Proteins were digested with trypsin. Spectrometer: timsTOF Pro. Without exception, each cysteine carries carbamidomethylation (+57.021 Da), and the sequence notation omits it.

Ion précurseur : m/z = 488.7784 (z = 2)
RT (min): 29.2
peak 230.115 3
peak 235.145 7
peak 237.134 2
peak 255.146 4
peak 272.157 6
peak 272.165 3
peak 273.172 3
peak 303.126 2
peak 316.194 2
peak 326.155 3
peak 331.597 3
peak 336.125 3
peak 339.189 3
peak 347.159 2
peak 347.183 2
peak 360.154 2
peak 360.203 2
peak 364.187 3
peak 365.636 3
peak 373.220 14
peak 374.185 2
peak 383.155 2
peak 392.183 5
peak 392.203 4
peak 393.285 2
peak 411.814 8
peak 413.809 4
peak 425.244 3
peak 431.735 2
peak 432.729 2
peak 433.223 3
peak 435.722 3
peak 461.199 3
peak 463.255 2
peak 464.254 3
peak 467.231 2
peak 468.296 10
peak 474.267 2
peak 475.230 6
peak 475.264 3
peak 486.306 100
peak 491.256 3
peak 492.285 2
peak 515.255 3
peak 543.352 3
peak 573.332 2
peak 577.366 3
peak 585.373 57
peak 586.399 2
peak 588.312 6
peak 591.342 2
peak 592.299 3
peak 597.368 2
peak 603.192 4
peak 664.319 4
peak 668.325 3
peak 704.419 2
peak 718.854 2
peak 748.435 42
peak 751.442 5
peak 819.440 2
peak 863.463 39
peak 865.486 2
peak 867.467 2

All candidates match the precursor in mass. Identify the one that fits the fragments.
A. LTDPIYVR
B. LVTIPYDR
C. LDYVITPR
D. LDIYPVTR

Candidate C, LDYVITPR.

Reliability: 99%
Fragment matches: 486.306: y4+ | 585.373: y5+ | 748.435: y6+ | 863.463: y7+ | 373.220: y3+ | 468.296: y4-H2O+ | 235.145: y4-NH3++ | 392.183: b3+ | 255.146: y2-NH3+ | 364.187: a3+ | 491.256: b4+ | 463.255: a4+